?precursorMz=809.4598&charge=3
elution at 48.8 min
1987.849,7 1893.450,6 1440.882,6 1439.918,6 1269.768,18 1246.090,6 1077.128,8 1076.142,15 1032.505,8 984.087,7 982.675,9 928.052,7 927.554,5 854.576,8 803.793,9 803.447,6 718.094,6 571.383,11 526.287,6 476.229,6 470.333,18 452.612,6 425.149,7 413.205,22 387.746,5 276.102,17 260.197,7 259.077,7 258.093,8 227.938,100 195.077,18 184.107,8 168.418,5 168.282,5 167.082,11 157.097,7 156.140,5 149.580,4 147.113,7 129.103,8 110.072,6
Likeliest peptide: QM(ox)PSIDISVAVATDKGLITPIIK
Reliability: fairly confident
Close rivals: none
Calculated monoisotopic mass: 2425.3502 Da | Mass error: +3.0 ppm | Share of listed intensity explained: 44% | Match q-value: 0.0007 | Order not fixed by the main ion series: Q1-M2, P3-S4, D6-V11, A12-D14, G16-I18, P20-I21
Fragment matches:
  129.103 y1-18
  147.113 y1
  258.093 b2-18
  259.077 b2-17
  260.197 y2
  276.102 b2
  413.205 internal PSID
  470.333 y4
  526.287 internal PSIDI
  571.383 y5
  803.447 p-18^3
  803.793 p-17^3
  854.576 y8
  927.554 y18^2
  928.052 y18^2 13C
  982.675 y9
  984.087 y19^2
  1076.142 y21^2
  1269.768 y12

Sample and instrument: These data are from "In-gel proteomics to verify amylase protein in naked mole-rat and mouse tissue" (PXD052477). Species in the dataset: Mus musculus and Heterocephalus glaber. Digestion protease: trypsin. MS2 spectra: HCD, acquired on Orbitrap Exploris 480.